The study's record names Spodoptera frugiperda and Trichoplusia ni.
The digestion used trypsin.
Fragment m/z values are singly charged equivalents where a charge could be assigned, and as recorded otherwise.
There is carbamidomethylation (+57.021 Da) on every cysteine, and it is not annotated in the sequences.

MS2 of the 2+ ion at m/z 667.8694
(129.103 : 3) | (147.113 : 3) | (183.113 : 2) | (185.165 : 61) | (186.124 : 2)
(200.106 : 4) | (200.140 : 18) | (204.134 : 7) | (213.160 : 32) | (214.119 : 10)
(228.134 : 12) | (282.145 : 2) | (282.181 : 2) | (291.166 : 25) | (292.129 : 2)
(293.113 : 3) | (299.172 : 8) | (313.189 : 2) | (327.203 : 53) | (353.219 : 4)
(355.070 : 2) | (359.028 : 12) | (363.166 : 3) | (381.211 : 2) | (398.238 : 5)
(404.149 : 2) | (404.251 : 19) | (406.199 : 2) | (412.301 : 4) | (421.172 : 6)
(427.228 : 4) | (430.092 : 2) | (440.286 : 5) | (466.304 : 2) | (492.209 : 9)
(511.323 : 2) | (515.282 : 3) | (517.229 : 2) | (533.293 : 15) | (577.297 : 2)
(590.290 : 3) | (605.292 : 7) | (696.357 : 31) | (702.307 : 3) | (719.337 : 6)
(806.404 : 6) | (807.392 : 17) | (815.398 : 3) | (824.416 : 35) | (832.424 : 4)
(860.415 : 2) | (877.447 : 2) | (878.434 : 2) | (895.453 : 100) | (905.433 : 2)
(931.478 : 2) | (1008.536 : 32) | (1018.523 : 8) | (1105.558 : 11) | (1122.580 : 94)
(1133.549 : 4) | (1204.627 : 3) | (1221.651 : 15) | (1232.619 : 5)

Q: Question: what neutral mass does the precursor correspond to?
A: 1333.724 Da, which is the difference m/z − 1.00728 multiplied by 2.

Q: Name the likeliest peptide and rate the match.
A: {"IVNLAQYEISGK": "confident, 99%"}

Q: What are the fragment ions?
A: y1-H2O (129.103); y1 (147.113); a2 (185.165); y2-H2O (186.124); int. NL-CO (200.140); y2 (204.134); b2 (213.160); int. VN (214.119); int. NL (228.134); y3 (291.166); int. QY (292.129); int. YE (293.113); int. NLA (299.172); int. LAQ (313.189); b3 (327.203); int. AQY (363.166); int. VNLA (398.238); y4 (404.251); int. YEI (406.199); int. QYE (421.172); int. NLAQ (427.228); b4 (440.286); int. AQYE (492.209); b5 (511.323); y5-H2O (515.282); y5 (533.293); y6 (696.357); y7-H2O (806.404); y7-NH3 (807.392); y7 (824.416); y8-H2O (877.447); y8-NH3 (878.434); y8 (895.453); y9 (1008.536); y10-NH3 (1105.558); y10 (1122.580); y11-NH3 (1204.627); y11 (1221.651)

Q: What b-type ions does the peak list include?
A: b2, b3, b4 and b5.

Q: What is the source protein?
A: Alpha-tocopherol transfer protein-like (LOC113506549, A0A7E5WWH2, Trichoplusia ni), residues 83 to 94.